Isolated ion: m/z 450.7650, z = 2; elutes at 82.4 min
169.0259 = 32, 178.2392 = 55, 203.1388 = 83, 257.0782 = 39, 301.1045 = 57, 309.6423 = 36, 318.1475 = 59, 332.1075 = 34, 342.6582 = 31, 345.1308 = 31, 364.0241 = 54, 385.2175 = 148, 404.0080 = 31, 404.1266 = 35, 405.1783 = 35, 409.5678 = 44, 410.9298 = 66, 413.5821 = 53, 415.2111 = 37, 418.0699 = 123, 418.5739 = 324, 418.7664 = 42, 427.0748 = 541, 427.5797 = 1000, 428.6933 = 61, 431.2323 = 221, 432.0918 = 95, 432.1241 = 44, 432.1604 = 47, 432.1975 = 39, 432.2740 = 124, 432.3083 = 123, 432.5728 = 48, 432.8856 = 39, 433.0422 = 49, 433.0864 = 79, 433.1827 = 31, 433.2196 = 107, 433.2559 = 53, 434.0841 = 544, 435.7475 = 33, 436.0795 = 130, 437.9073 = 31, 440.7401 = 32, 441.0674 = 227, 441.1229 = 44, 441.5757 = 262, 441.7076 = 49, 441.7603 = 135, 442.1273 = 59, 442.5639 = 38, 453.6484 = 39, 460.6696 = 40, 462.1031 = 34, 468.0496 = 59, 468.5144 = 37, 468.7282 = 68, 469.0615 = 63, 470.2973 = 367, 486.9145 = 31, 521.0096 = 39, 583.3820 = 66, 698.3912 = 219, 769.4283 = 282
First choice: LTCLVPAAL
Assignment confidence: fairly high
Modified residues: none | Chemical formula: C41H73N9O11S | Precursor mass error: +0.5 ppm | Explained intensity: 20% | Backbone bonds with an ion: 4 of 8 | Observed mass: 899.515 Da
Marked peaks:
mz,ion
203.14,y2
318.15,b3
431.23,b4
441.76,precursor-18^2
470.30,y5
583.38,y6
698.39,b7
769.43,b8

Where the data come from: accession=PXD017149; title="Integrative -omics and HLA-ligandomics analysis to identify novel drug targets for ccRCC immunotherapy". In terms of species, the sample is from Homo sapiens. HLA class I (W6/32) and class II (Tü39, L243) peptide complexes immunoaffinity purified from tissue; peptides analysed by reversed-phase nanoLC-MS/MS on LTQ Orbitrap, five technical replicates per sample; Proteome Discoverer search, unspecific cleavage, 5% FDR. Conditions of this sample: material: non-tumor kidney tissue; clinical group: non-tumor tissue of ccRCC patient. Protease treatment was omitted before the peptides were measured. Mass spectrometer: LTQ Orbitrap. Fragmentation method: CID.